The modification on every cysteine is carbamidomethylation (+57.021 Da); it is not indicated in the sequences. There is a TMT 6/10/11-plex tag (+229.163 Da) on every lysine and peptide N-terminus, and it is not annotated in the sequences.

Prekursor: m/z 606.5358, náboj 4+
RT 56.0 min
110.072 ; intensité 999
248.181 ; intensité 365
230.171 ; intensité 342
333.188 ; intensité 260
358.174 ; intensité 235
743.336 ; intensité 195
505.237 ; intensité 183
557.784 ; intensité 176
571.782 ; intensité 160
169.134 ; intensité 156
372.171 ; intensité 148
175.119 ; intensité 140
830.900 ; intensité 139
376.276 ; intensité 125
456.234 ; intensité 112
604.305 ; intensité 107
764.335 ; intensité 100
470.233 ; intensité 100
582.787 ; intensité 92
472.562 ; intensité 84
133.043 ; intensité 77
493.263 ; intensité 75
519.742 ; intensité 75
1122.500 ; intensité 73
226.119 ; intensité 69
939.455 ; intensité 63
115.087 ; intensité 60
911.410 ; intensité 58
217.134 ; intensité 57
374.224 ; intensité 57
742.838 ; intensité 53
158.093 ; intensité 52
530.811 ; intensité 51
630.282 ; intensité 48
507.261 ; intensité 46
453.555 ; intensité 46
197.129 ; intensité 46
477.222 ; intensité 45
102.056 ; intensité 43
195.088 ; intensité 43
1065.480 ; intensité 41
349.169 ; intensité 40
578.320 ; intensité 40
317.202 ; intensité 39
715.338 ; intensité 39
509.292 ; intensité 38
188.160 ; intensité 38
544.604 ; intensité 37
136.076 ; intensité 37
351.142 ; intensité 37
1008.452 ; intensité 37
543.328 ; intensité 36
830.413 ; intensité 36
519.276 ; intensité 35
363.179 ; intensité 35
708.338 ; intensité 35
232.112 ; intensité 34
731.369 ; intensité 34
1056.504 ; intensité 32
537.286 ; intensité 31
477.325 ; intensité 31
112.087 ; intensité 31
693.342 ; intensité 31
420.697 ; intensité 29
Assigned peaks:
| m/z | ion |
|---|---|
| 175.12 | y1 +R |
| 333.19 | y3 +GT |
| 505.24 | y5 +GD |
| 604.31 | y6 +V |
| 764.34 | y7 +C |
| 911.41 | y8 +F |
| 1008.45 | y9 +P |
| 1065.48 | y10 +G |
| 1122.50 | y11 +G |
| 630.28 | y12(2+) +H |
| 742.84 | y14(2+) +PQ |
| 743.34 | b4 |
| 372.17 | b4(2+) |
| 420.70 | b5(2+) +P |
| 939.46 | b6 +V |
| 470.23 | b6(2+) |
| 582.79 | b8(2+) +PQ |
| 453.56 | b10(3+) +HG |
| 708.34 | b11(2+) +G |
| 472.56 | b11(3+) |
| 158.09 | y1-17 |
| 715.34 | a4 |
| 169.13 | internal PV-28 |
| 195.09 | internal HG |
| 197.13 | internal PV |
| 226.12 | internal PQ |
| 363.18 | internal PQH |
| 477.22 | internal PQHGG |
| 110.07 | imm H |
| 112.09 | imm R-17 |
| 133.04 | imm C(cam) |
| 230.17 | intact tag |
What it could be:
  TCDHPVPQHGGPFCVGDGTR	almost certain, 99%
Mass error: +1.3 ppm; Matched intensity: 62%; Cleavages seen: 13 of 19; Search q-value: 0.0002; From protein: Complement factor properdin (CFP, Q17QC8); Protein positions: 283-302; Measured neutral mass: 2422.114 Da; Order not shown by the fragments: T1-H4, P7-Q8, G16-D17, G18-T19

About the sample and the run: The specimen is from Bos taurus. Naturally occurring bovine mastitis was studied by quantifying milk and serum proteome changes in healthy cows, cows with subclinical mastitis and cows with clinical mastitis. Samples from individual cows were TMT sixplex labelled together with a pooled internal standard and analysed by shotgun LC-MS/MS; these runs are the serum sets. Sample details: material: serum. The sample was digested using trypsin. Tandem mass spectra were obtained on Q Exactive.